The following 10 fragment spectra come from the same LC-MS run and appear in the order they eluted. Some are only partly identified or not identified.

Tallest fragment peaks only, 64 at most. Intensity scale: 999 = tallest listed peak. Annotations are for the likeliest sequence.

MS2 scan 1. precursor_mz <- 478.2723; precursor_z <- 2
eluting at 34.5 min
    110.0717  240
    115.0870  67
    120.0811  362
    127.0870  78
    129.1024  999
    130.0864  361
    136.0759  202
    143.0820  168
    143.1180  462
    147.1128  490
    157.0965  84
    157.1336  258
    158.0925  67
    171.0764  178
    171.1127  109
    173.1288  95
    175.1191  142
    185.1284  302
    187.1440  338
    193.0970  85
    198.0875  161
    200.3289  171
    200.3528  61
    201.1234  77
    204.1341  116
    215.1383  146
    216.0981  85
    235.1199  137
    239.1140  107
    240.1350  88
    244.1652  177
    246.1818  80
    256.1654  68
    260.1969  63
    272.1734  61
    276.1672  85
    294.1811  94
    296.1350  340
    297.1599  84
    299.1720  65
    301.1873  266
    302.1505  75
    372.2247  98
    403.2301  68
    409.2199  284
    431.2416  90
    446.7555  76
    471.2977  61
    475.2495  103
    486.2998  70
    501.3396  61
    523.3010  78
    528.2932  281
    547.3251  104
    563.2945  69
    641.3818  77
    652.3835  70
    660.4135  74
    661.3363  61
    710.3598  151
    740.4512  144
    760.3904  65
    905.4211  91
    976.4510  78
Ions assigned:
y1 +K	147.1128
y2 +V	246.1818
y5 +PGF	547.3251
y6 +L	660.4135
b2 +TH[+57.0215]	296.1350
b3 +L	409.2199
b5 +PG	563.2945
b6 +F	710.3598
y1-H2O	129.1024
y1-NH3	130.0864
internal PGF	302.1505
imm H	110.0717
imm F	120.0811
Matches:
1. TH[+57.0215]LPGFVK (prob. 45%)
2. [+57.0215]-THLPGFVK (prob. 20%)
3. another sequence or form (prob. 35%)

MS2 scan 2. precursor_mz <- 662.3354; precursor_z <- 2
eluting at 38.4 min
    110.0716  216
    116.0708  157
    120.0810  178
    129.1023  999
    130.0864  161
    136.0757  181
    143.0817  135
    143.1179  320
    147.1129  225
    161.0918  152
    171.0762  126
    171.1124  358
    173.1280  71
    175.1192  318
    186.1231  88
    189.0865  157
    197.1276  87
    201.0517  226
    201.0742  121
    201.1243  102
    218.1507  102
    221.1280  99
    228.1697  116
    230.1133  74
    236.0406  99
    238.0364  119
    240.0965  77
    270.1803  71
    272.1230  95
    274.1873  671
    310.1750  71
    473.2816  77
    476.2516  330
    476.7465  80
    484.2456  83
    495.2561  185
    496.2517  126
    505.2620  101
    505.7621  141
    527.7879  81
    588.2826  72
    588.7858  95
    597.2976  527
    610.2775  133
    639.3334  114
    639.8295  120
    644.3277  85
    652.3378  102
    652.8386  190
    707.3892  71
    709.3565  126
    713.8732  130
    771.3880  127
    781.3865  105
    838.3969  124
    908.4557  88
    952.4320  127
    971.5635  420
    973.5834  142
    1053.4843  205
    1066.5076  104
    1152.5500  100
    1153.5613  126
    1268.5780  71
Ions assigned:
y1 +K	147.1129
y2 +Y	310.1750
y4 +GQ	495.2561
y5 +D	610.2775
y6 +V	709.3565
y7 +E	838.3969
y8 +N	952.4320
y9 +T	1053.4843
y10 +V	1152.5500
b2 +AV	171.1124
b3 +V	270.1803
y1-H2O	129.1023
y1-NH3	130.0864
a2	143.1179
internal VDG	272.1230
imm Y	136.0757
y10 isotope	1153.5613
Matches:
1. AVVTNEVDGQYK at M+1 (prob. 99%)
Molecular formula: C57H91N15O21; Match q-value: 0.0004; Order taken from the database: A1-V2, G9-Q10

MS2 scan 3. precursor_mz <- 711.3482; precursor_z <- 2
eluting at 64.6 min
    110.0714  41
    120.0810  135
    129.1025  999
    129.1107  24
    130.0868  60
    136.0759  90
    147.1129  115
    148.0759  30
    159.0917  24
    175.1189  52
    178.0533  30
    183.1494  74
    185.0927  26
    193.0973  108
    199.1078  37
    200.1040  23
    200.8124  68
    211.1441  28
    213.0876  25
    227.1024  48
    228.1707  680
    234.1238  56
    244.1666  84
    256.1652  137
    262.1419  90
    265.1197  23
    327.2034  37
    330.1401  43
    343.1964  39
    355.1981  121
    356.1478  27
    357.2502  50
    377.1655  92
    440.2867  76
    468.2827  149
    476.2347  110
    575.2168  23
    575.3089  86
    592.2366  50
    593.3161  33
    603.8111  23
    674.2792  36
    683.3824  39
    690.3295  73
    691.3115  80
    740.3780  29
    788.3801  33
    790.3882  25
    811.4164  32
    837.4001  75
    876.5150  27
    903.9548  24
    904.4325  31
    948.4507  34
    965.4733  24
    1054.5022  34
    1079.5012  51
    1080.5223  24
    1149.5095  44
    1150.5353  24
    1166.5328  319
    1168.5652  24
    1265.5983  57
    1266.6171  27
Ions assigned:
y1 +K	147.1129
y2 +D	262.1419
y3 +D	377.1655
y4 +V	476.2347
y5 +V	575.3089
y6 +D	690.3295
y7 +F	837.4001
y9 +NQ	1079.5012
y10 +S	1166.5328
y11 +V	1265.5983
b2 +[+57.0215]-VV	256.1652
b3 +S	343.1964
y1-NH3	130.0868
y10-NH3	1149.5095
a1	129.1025
a2	228.1707
internal SNQ	330.1401
imm F	120.0810
Matches:
1. [+57.0215]-VVSNQFDVVDDK (prob. 85%)
2. another sequence or form (prob. 15%)
Molecular formula: C61H96N16O23; Mass error: -1.1 ppm; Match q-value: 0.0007; Order taken from the database: N4-Q5

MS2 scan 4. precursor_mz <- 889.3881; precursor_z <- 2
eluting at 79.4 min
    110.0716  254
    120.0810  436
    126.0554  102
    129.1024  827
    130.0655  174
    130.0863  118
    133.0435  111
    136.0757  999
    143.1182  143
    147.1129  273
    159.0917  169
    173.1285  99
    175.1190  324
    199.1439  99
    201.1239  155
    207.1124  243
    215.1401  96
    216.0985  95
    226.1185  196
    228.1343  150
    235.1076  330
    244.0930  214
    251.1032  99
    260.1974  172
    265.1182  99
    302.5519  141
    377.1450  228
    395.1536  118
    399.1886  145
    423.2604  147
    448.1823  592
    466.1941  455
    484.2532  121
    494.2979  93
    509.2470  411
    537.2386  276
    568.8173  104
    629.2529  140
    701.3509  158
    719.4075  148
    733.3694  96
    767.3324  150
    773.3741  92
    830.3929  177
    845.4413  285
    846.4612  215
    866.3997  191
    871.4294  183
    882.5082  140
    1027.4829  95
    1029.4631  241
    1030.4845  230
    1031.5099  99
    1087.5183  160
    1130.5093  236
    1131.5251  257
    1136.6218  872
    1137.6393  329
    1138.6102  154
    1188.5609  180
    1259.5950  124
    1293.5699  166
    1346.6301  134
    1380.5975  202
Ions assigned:
y1 +R	175.1190
y5	767.3324
y6 +V	866.3997
y7 +Y	1029.4631
y8 +T	1130.5093
y9 +Y	1293.5699
y10 +S	1380.5975
b2 +YA	235.1076
a2	207.1124
imm Y	136.0757
Matches:
1. YAYSYTYVQDYE[+57.0215]R (prob. 40%)
2. YAYSYTYVQD[+57.0215]YER (prob. 30%)
3. another sequence or form (prob. 30%)

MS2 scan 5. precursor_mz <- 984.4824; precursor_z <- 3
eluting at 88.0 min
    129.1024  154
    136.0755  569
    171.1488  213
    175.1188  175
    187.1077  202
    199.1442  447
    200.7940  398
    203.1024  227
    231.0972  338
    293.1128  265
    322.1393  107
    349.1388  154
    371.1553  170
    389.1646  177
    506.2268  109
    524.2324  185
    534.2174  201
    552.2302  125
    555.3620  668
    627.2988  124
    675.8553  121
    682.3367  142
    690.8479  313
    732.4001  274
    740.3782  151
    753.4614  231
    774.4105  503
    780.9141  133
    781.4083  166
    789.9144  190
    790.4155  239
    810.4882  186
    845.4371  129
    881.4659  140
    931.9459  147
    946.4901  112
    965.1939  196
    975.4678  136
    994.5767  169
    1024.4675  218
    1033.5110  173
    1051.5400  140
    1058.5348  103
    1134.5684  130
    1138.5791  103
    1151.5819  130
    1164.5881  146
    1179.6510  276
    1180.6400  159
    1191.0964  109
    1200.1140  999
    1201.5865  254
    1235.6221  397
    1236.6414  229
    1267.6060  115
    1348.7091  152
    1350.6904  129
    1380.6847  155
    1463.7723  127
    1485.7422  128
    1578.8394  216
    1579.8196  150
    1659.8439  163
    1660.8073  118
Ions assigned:
y1 +R	175.1188
y8	774.4105
y9 +A	845.4371
y10 +T	946.4901
y11 +S	1033.5110
y12 +T	1134.5684
y13 +T	1235.6221
y14 +I	1348.7091
y15 +H	1485.7422
y17 +SS	1659.8439
y21(2+)	1058.5348
y23(2+) +GE	1151.5819
y24(2+) +P	1200.1140
b2 +TE	231.0972
b4 +TG	389.1646
b5 +Y	552.2302
y24-H2O(2+)	1191.0964
b4-H2O	371.1553
b5-H2O	534.2174
a2	203.1024
a5	524.2324
internal TGY	322.1393
internal PGETEL	627.2988
imm Y	136.0755
Matches:
1. TETGYPGETELISSHITTSTAPAASTATR at M+1 (prob. 99%)
Molecular formula: C124H200N34O49; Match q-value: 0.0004; Order taken from the database: T1-E2, T3-G4, G7-E8, T9-I12, P22-T28

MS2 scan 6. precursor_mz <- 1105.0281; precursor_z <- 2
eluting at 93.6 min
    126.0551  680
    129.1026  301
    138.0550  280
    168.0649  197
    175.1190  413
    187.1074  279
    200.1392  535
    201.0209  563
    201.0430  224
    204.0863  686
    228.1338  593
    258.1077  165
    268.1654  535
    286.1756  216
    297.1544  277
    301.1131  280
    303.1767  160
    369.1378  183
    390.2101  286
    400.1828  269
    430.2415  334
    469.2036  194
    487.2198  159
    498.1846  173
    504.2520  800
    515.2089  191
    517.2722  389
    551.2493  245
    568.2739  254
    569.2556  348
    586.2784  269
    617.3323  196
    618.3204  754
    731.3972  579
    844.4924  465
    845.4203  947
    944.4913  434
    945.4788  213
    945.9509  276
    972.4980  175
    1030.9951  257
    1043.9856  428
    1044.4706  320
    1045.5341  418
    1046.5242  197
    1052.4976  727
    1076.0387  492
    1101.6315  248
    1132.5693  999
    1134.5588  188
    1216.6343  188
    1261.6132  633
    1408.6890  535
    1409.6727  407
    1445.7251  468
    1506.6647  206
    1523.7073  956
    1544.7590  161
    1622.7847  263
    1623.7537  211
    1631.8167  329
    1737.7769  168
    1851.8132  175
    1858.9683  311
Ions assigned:
y1 +R	175.1190
y2 +Q	303.1767
y3 +S	390.2101
y4 +N	504.2520
y5 +I	617.3323
y7 +NN	845.4203
y8 +V	944.4913
y9 +T	1045.5341
y10 +S	1132.5693
y11 +E	1261.6132
y12 +F	1408.6890
y13 +D	1523.7073
y14 +V	1622.7847
b2 +VS	187.1074
b3 +V	286.1756
b6 +AND	586.2784
y4-NH3	487.2198
y13-NH3	1506.6647
b3-H2O	268.1654
b6-H2O	568.2739
b6-NH3	569.2556
internal NI-CO	200.1392
internal NI	228.1338
internal AND	301.1131
internal VAND	400.1828
Matches:
1. VSVANDVDFESTVNNINSQR at M+1 (prob. 99%)
Molecular formula: C91H146N28O36; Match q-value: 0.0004; Order taken from the database: V1-S2, A4-D6

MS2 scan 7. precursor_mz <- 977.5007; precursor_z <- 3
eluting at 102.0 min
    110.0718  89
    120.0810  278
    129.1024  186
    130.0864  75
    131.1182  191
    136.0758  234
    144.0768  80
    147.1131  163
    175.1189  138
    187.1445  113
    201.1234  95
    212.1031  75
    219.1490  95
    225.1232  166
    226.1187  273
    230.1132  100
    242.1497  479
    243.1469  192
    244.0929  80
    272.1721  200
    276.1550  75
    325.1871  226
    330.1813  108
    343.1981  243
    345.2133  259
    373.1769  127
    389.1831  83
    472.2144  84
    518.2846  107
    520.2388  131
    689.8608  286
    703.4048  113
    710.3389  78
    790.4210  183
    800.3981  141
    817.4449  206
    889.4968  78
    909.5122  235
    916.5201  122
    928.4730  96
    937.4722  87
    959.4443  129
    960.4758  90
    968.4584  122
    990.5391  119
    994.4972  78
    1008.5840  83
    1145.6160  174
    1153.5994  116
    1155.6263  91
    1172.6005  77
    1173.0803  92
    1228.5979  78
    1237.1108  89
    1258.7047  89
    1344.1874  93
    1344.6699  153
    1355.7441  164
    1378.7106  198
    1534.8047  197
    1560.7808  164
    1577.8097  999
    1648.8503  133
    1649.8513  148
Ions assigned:
y1 +K	147.1131
y2 +E	276.1550
y4 +LE	518.2846
y6 +GK	703.4048
y7 +N	817.4449
y8 +V	916.5201
y10 +TQ	1145.6160
y11 +L	1258.7047
y17(2+)	994.4972
y20(2+) +NEL	1172.6005
y21(2+) +E	1237.1108
y23(2+) +TI	1344.1874
b2 +IQ	242.1497
b3 +T	343.1981
y1-H2O	129.1024
y1-NH3	130.0864
y16-NH3(2+)	928.4730
y21-NH3(2+)	1228.5979
b2-NH3	225.1232
b3-H2O	325.1871
Matches:
1. IQTIENELDQTQEQLTQVNGKLEEK at M+2 (prob. 98%)
Molecular formula: C123H206N34O48; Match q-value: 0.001; Order taken from the database: I1-Q2, N6-L8, D9-Q14, T16-Q17, G20-K21, L22-E23

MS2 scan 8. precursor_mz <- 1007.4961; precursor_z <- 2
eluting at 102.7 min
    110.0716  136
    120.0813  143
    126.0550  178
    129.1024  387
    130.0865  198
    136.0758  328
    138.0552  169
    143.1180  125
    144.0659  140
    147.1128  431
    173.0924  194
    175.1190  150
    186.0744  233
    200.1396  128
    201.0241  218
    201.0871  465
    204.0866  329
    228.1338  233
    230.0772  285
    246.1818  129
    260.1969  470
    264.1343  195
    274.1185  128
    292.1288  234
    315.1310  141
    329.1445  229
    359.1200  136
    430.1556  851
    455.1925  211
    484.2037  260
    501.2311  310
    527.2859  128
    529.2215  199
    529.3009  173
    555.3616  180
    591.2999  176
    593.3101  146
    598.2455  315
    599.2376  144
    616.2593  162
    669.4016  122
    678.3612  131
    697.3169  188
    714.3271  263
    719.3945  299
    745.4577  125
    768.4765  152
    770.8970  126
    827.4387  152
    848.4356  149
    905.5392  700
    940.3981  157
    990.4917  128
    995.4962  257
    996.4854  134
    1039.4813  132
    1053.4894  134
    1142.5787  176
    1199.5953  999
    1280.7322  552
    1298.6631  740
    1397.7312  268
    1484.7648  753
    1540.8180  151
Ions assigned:
y1 +K	147.1128
y2 +L	260.1969
y5 +ESD	591.2999
y6 +K	719.3945
y7 +E	848.4356
y8 +F	995.4962
y9 +F	1142.5787
y10 +G	1199.5953
y11 +V	1298.6631
y12 +V	1397.7312
y13 +S	1484.7648
b2 +AE	201.0871
b3 +N	315.1310
b4 +D	430.1556
b5 +V	529.2215
b6 +S	616.2593
y1-H2O	129.1024
y1-NH3	130.0865
b6-H2O	598.2455
b7-H2O	697.3169
a2	173.0924
a5	501.2311
internal ND	230.0772
internal NDV	329.1445
internal END	359.1200
imm F	120.0813
Matches:
1. AENDVSVVGFFEKESDLK at M+1 (prob. 99%)
Molecular formula: C89H137N21O32; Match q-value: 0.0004; Order taken from the database: A1-E2, E14-D16

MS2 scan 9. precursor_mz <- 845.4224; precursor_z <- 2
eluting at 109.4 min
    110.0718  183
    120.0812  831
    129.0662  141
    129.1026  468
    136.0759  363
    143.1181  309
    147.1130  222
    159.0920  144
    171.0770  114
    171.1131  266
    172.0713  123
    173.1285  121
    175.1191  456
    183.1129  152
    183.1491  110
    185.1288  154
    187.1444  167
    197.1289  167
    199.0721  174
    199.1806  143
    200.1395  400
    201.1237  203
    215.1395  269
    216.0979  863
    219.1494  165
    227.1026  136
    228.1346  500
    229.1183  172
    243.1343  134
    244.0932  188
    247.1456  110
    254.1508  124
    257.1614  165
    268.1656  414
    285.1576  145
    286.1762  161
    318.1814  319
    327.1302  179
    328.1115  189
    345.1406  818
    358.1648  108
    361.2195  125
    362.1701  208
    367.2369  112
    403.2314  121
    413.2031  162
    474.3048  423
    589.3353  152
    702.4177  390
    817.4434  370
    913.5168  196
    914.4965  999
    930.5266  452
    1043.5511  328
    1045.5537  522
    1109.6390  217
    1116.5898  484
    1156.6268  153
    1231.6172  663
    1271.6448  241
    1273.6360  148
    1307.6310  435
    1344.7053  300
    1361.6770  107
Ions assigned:
y1 +R	175.1191
y3 +SV	361.2195
y4 +L	474.3048
y5 +D	589.3353
y6 +L	702.4177
y7 +D	817.4434
y8 +L	930.5266
y9 +D	1045.5537
y10 +A	1116.5898
y11 +D	1231.6172
y12 +L	1344.7053
b2 +TN	216.0979
b3 +E	345.1406
y2-NH3	257.1614
b2-NH3	199.0721
b3-H2O	327.1302
b3-NH3	328.1115
Matches:
1. TNELDADLDLDLSVR at M+1 (prob. 99%)
Molecular formula: C70H117N19O29; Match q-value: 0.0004; Order taken from the database: T1-N2, S13-V14

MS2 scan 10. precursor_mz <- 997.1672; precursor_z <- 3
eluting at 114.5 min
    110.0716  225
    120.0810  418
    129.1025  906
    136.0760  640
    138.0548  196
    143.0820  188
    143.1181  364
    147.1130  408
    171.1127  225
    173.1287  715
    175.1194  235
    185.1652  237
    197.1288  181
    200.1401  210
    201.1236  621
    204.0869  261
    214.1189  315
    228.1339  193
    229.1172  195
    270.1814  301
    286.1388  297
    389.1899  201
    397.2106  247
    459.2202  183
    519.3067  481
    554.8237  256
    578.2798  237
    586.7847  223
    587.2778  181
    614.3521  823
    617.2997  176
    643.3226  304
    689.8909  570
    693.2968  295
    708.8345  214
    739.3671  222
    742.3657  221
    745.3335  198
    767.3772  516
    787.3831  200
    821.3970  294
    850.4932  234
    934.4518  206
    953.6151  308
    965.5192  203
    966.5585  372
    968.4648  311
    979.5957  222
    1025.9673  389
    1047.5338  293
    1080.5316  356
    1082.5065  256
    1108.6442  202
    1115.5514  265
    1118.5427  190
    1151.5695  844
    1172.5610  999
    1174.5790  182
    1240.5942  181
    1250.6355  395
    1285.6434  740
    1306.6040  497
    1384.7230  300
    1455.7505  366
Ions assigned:
y1 +K	147.1130
y5	578.2798
y6 +D	693.2968
y7 +K	821.3970
y8 +F	968.4648
y9 +F	1115.5514
y10 +G	1172.5610
y10(2+)	586.7847
y11 +I	1285.6434
y11(2+)	643.3226
y12 +V	1384.7230
y13 +A	1455.7505
b2 +TV	201.1236
b7	787.3831
b8 +F	934.4518
b9 +I	1047.5338
b11(2+) +DA	617.2997
b14(2+) +SNV	767.3772
y1-H2O	129.1025
b8-NH3(2+)	459.2202
b13-H2O(2+)	708.8345
a2	173.1287
internal VAV	270.1814
imm F	120.0810
Matches:
1. TVEEAKEFIDASNVAVIGFFKDQTSDK at M+1 (prob. 99%)
Molecular formula: C133H206N32O46; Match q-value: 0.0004; Order taken from the database: T1-V2, E3-E7, D10-A11, S12-V14, Q23-D26

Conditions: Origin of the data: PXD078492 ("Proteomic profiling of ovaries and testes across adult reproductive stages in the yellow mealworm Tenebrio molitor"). Origin (species): Tenebrio molitor. Gonad proteins digested to peptides; EASY-nLC 1200 with C18 trap and 15 cm analytical column, 120-min gradient, Q Exactive HF, data-dependent acquisition. Sample details: material: ovary; time: 1 days post-eclosion. The protein sample was treated with trypsin for digestion. Instrument used: Q Exactive HF. Fragmentation used: HCD.